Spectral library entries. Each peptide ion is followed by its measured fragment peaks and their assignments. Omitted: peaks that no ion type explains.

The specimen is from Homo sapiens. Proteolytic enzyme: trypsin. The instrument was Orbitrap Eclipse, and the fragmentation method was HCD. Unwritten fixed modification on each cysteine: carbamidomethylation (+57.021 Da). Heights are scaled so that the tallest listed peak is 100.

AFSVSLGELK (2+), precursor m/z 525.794
120.08 99 immonium F
129.10 12 y1-H2O
147.11 18 y1
173.13 12 int SL-CO
191.12 100 a2
201.12 17 int SL
219.11 29 b2
260.20 13 y2
288.13 19 b3-H2O
300.15 7 int LGE
306.15 16 b3
387.19 13 int SLGE
446.26 24 y4
559.34 13 y5
646.38 74 y6
745.44 21 y7
832.47 91 y8
P(correct): 99%